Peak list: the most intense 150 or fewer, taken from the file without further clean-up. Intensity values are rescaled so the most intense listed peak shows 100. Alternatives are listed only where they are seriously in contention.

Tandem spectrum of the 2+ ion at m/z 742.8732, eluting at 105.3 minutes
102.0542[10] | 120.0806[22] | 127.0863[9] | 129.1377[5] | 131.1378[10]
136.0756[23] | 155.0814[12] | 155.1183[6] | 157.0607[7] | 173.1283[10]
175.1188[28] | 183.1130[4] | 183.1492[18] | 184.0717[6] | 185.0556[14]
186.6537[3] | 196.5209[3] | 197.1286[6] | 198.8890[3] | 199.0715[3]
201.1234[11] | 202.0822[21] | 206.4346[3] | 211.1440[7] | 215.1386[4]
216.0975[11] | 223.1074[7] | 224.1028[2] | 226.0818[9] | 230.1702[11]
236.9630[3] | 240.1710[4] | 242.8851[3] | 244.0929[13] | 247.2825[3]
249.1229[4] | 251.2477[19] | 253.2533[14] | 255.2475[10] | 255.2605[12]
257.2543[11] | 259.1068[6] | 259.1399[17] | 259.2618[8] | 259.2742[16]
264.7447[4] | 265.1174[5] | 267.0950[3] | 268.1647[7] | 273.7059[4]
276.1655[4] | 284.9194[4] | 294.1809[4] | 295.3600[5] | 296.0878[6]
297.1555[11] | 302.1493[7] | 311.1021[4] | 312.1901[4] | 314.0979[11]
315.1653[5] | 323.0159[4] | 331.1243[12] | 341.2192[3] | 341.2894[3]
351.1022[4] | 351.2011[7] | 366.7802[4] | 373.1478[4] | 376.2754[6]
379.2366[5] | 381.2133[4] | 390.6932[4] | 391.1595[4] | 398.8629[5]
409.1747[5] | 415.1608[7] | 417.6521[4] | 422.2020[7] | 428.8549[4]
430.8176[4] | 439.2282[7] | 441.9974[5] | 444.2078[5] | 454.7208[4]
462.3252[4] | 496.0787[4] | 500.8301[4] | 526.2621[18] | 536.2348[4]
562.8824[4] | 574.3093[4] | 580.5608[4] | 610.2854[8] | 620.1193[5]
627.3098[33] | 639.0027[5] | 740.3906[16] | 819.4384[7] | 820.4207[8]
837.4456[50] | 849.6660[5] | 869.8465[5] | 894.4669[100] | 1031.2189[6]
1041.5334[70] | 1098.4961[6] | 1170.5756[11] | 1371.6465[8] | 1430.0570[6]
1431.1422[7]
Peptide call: LSNEFGPITSYTR (99%)
Modified residues: none
Calculated mass: 1483.7307 Da
Precursor mass error: +0.8 ppm
Explained intensity: 64%
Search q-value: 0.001
Stretches of unproven order: none
Marked peaks: 894.4669 [y8] | 1041.5334 [y9] | 837.4456 [y7] | 627.3098 [y5] | 175.1188 [y1] | 136.0756 [immonium Y] | 120.0806 [immonium F] | 202.0822 [int(SN)] | 183.1492 [int(PI-CO)] | 526.2621 [y4] | 259.1399 [y2-NH3] | 740.3906 [y6] | 244.0929 [int(NE)] | 331.1243 [int(SNE)] | 155.0814 [int(GP)] | 1170.5756 [y10] | 297.1555 [b3-H2O] | 216.0975 [int(NE-CO)] | 201.1234 [b2] | 131.1378 [tag reporter] | 173.1283 [a2] | 102.0542 [immonium E] | 127.0863 [int(GP-CO)] | 226.0818 [int(NE-H2O)] | 610.2854 [y5-NH3] | 820.4207 [y7-NH3] | 1371.6465 [y12] | 211.1440 [int(PI)] | 422.2020 [y3-NH3] | 302.1493 [int(FGP)] | 268.1647 [int(GPI)] | 439.2282 [y3] | 819.4384 [y7-H2O] | 184.0717 [int(SN-H2O)] | 197.1286 [int(IT-H2O)] | 265.1174 [int(YT)] | 129.1377 [tag reporter] | 315.1653 [b3] | 444.2078 [b4] | 312.1901 [int(PIT)] | 391.1595 [int(NEF)] | 294.1809 [int(PIT-H2O)] | 183.1130 [b2-H2O] | 373.1478 [int(NEF-H2O)] | 276.1655 [y2] | 215.1386 [int(IT)]

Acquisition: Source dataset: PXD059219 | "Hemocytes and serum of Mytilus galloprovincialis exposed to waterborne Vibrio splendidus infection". Taxon: Mytilus galloprovincialis. Sample details: run type: fraction series; material: hemocytes; tmt mix: 5 control and 5 Vibrio splendidus infected pools; fraction: high pH fraction 3. enzyme=trypsin. Measurements were performed with LTQ Orbitrap Elite as the instrument.